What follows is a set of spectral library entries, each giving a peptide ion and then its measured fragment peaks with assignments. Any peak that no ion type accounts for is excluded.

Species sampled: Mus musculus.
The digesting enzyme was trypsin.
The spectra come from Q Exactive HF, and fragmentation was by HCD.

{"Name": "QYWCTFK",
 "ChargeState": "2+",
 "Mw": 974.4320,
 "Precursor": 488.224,
 "mz_array": [101.07,120.08,129.10,130.09,136.08,147.11,159.09,264.13,274.12,294.18,395.23,498.24,684.32],
 "intensity_array": [31,72,70,35,100,75,56,10,15,23,11,29,27],
 "label": ["a1","F immonium","y1-H2O","y1-NH3","Y immonium","y1","W immonium","a2","b2-H2O","y2","y3","y4","y5"]}
Posterior probability: 0.99

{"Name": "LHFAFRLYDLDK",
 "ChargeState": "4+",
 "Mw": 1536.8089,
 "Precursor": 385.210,
 "mz_array": [110.07,120.08,129.10,130.09,136.08,147.11,223.16,244.13,245.11,251.15,262.14,285.13,375.22,398.22,443.26,490.26,522.28,582.30,766.39],
 "intensity_array": [49,45,57,45,100,65,31,5,7,93,82,12,32,38,26,14,24,13,23],
 "label": ["H immonium","F immonium","y1-H2O","y1-NH3","Y immonium","y1","a2","y2-H2O","y2-NH3","b2","y2","int(HF)","y3","b3","b7++","y4","int(FAFR)","b9++","y6"]}
Posterior probability: 0.99